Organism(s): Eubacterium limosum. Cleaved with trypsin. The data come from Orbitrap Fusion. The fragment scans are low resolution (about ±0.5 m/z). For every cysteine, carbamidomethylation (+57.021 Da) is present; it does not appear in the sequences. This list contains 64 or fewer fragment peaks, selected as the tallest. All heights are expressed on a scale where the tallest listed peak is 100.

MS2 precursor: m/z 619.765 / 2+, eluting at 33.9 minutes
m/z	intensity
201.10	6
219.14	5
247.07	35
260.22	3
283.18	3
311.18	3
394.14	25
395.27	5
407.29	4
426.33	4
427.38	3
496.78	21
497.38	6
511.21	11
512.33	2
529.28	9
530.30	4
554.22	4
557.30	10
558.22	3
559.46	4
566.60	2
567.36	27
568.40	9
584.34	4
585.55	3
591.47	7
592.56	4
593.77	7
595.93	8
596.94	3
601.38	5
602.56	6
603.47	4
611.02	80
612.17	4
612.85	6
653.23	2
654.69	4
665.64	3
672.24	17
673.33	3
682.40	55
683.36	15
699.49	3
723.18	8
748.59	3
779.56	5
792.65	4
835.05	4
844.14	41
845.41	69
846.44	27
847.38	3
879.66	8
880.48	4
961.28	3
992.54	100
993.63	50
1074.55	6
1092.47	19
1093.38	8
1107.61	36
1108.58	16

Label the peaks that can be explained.
ion	m/z
y2 +LK	260.22
y3 +F	407.29
y4 +C	567.36
y5 +D	682.40
y6 +Y	845.41
y7 +F	992.54
y7²⁺	496.78
y8 +D	1107.61
b2 +MD	247.07
b3 +F	394.14
b4 +Y	557.30
b5 +D	672.24
b8 +CFL	1092.47
b7-H2O	961.28
b8-H2O	1074.55
a2	219.14
a4	529.28
p-H2O²⁺	611.02
b3 isotope	395.27
b4 isotope	558.22
y4 isotope	568.40
b5 isotope	673.33
y5 isotope	683.36
y6 isotope	846.44
y7 isotope	993.63
b8 isotope	1093.38
y8 isotope	1108.58

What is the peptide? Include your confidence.
- MDFYDCFLK 99%

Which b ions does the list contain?
b2, b3, b4, b5 and b8.

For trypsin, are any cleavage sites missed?
Missed sites: 0.

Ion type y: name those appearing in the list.
y2, y3, y4, y5, y6, y7 and y8.